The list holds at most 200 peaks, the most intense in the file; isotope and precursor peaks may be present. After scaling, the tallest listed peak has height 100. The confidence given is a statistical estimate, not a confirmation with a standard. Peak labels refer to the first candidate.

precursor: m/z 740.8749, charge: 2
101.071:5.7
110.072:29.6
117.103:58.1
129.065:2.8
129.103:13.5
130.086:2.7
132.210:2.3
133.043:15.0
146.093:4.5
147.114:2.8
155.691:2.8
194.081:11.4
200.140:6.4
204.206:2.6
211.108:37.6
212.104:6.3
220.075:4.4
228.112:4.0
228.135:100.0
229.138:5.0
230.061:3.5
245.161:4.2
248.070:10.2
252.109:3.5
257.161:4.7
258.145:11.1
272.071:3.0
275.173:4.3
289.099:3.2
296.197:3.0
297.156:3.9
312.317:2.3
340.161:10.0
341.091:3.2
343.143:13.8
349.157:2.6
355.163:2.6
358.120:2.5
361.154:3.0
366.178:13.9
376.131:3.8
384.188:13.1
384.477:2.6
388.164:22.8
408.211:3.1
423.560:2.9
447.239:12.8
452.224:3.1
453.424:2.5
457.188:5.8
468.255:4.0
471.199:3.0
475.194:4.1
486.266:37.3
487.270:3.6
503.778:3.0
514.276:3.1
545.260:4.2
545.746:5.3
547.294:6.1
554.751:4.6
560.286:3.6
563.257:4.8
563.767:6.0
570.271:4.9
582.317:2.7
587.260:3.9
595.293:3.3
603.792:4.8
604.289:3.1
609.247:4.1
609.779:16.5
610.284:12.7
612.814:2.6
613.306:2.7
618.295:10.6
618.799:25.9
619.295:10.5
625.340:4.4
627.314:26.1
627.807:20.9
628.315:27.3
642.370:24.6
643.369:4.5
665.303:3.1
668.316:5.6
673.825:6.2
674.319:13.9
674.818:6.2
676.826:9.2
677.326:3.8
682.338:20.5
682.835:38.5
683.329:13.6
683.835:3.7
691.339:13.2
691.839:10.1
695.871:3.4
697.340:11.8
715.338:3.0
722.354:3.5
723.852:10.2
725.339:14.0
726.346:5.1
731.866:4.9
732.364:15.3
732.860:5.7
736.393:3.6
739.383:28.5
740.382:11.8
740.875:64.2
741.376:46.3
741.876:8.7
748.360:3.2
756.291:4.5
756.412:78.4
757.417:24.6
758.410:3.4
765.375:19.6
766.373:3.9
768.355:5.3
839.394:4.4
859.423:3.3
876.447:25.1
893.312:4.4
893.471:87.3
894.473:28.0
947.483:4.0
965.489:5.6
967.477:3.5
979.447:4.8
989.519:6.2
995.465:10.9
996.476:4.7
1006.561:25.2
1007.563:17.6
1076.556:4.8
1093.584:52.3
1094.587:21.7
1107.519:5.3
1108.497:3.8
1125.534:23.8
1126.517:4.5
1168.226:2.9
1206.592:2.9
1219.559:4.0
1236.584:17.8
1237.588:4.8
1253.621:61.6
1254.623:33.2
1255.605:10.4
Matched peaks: 147.114 = y1 +K; 275.173 = y2 +Q; 486.266 = y4 +PN; 642.370 = y5 +R; 756.412 = y6 +N; 893.471 = y7 +H; 447.239 = y7^2+; 1006.561 = y8 +L; 503.778 = y8^2+; 1093.584 = y9 +S; 547.294 = y9^2+; 1253.621 = y10 +C[Carbamidomethyl]; 627.314 = y10^2+; 691.339 = y11^2+ +Q; 228.135 = b2 +VQ; 388.164 = b3 +C[Carbamidomethyl]; 475.194 = b4 +S; 725.339 = b6 +LH; 839.394 = b7 +N; 1206.592 = b10 +RPN; 603.792 = b10^2+; 129.103 = y1-H2O; 130.086 = y1-NH3; 257.161 = y2-H2O; 258.145 = y2-NH3; 468.255 = y4-H2O; 625.340 = y5-NH3; 876.447 = y7-NH3; 989.519 = y8-NH3; 1076.556 = y9-NH3; 1236.584 = y10-NH3; 618.295 = y10-H2O^2+; 618.799 = y10-NH3^2+; 682.338 = y11-H2O^2+; 682.835 = y11-NH3^2+; 211.108 = b2-NH3; 457.188 = b4-H2O; 570.271 = b5-H2O; 200.140 = a2; 731.866 = precursor-H2O^2+; 732.364 = precursor-NH3^2+; 740.875 = precursor^2+; 212.104 = int(PN); 220.075 = int(C[Carbamidomethyl]S-CO); 230.061 = int(C[Carbamidomethyl]S-H2O); 248.070 = int(C[Carbamidomethyl]S); 252.109 = int(HN); 289.099 = int(QC[Carbamidomethyl]); 340.161 = int(PNQ); 343.143 = int(C[Carbamidomethyl]SL-H2O); 358.120 = int(QC[Carbamidomethyl]S-H2O); 361.154 = int(C[Carbamidomethyl]SL); 376.131 = int(QC[Carbamidomethyl]S); 408.211 = int(HNR); 452.224 = int(SLHN); 101.071 = imm. Q; 110.072 = imm. H; 133.043 = imm. C(cam); 229.138 = b2 M+1; 487.270 = y4 M+1; 604.289 = b10^2+ M+1; 619.295 = y10-NH3^2+ M+1; 643.369 = y5 M+1; 691.839 = y11^2+ M+1; 726.346 = b6 M+1; 732.860 = precursor-NH3^2+ M+1; 741.376 = precursor^2+ M+1; 741.876 = precursor^2+ M+2; 757.417 = y6 M+1; 894.473 = y7 M+1; 1007.563 = y8 M+1; 1094.587 = y9 M+1; 1237.588 = y10-NH3 M+1; 1254.623 = y10 M+1
Rank 1: VQC[Carbamidomethyl]SLHNRPNQK
Estimated probability: 99%
PTMs: carbamidomethylation on C3
Molecular formula: C60H101N23O19S
Cleavages seen: 10 of 11
Organism: Neurospora crassa

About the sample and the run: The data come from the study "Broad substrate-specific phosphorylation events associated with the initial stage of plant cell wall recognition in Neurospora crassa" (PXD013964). This one is from Neurospora crassa. Sample conditions: strain: FGSC 2489; genotype: wild type; medium: Vogel's salts, pre-grown on 2% sucrose; treatment: D-galacturonic acid + L-rhamnose; dose: 1 mM each; time: 2 minute. enzyme=trypsin. The instrument was Q Exactive.